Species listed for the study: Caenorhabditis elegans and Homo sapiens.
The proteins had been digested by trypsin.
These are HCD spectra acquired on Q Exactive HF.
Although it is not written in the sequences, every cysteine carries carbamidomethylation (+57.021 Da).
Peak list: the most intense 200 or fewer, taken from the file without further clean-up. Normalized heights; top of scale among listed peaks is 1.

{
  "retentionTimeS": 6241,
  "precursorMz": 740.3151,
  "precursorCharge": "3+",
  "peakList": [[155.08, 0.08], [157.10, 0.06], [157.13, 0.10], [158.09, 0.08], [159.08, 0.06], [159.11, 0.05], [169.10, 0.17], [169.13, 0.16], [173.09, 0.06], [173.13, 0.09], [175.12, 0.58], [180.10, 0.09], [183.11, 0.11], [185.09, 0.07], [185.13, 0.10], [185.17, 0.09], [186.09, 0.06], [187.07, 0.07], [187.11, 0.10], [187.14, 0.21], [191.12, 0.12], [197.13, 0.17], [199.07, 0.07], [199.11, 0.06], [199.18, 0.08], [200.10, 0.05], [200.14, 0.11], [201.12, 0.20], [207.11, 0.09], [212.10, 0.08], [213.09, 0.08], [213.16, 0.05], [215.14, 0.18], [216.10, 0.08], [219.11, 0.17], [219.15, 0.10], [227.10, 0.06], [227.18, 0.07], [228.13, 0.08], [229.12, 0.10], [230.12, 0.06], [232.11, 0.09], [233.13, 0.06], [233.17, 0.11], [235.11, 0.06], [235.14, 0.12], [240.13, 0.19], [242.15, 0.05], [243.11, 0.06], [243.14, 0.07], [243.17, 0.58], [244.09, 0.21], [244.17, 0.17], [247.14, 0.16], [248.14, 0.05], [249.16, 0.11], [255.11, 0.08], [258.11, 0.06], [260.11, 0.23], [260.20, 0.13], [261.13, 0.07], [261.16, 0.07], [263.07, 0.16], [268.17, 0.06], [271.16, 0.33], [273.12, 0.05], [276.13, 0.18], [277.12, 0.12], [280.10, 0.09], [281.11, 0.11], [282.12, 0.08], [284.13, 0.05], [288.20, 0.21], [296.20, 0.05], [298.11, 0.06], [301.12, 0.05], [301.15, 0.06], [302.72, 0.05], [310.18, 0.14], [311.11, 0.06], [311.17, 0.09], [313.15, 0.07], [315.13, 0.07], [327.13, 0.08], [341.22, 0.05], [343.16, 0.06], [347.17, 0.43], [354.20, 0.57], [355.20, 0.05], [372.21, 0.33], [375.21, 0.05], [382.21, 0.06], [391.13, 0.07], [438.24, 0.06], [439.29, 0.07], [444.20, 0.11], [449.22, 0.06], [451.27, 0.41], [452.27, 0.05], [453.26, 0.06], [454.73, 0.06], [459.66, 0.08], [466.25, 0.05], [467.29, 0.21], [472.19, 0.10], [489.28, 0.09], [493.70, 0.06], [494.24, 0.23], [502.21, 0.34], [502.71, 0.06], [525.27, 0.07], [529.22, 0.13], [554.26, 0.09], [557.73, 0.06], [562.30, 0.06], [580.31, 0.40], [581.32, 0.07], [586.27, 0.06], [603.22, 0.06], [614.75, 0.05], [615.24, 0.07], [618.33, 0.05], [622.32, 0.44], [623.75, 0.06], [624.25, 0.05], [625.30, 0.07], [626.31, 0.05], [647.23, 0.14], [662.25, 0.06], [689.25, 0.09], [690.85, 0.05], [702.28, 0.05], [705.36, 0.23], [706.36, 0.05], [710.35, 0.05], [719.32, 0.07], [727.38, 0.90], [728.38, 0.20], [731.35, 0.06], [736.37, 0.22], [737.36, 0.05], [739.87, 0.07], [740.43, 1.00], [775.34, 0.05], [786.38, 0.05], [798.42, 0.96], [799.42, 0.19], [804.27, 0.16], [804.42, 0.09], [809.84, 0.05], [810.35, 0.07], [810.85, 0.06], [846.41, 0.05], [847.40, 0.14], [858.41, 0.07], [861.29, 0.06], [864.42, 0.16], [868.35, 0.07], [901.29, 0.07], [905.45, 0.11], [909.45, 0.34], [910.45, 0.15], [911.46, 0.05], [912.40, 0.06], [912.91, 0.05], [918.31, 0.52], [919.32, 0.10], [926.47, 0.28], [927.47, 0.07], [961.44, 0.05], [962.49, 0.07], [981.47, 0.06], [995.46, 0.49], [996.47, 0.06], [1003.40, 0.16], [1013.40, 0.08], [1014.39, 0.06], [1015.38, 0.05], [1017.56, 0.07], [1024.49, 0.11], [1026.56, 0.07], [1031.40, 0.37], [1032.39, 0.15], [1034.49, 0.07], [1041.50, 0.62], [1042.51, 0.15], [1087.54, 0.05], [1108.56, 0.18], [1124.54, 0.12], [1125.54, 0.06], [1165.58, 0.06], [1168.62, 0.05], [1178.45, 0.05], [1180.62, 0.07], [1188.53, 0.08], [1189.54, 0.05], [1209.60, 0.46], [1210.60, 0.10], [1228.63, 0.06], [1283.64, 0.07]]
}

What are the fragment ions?
y1 (175.12), y2 (288.20), y3 (451.27), y4 (580.31), y5 (727.38), y6 (798.42), y7 (926.47), y8 (1041.50), y9 (1188.53), b4 (472.19), b5 (529.22), b6 (689.25), b7 (804.27), b8 (861.29), b9 (918.31), b9^2+ (459.66), b10 (1031.40), b12^2+ (647.23), y1-NH3 (158.09), y4-H2O (562.30), y5-NH3 (710.35), y7-NH3 (909.45), y7-H2O^2+ (454.73), y8-NH3 (1024.49), y9-CH4SO (1124.54), b9-NH3 (901.29), b10-H2O (1013.40), a4 (444.20), GGL internal (228.13), DQA internal (315.13), N[Deamidated]GGL internal (343.16), QAF internal (347.17), M[Oxidation]DQ internal (391.13), y3 iso1 (452.27), y4 iso1 (581.32), y5 iso1 (728.38), y6 iso1 (799.42), y7-NH3 iso1 (910.45), y7-NH3 iso2 (911.46), b9 iso1 (919.32), y7 iso1 (927.47), y8 iso1 (1042.51), y9-CH4SO iso1 (1125.54), y9 iso1 (1189.54)

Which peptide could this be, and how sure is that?
YGNHGCN[Deamidated]GGLM[Oxidation]DQAFEYIR
Chance of being right: 99%
Not ruled out: none in contention

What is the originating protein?
Cathepsin L-like (cpl-1, O45734, Caenorhabditis elegans), residues 179 to 197.

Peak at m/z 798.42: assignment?
Identity of m/z 798.42: y6 - the last 6 residues (AFEYIR), charge 1+.

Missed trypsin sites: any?
Missed sites: 0.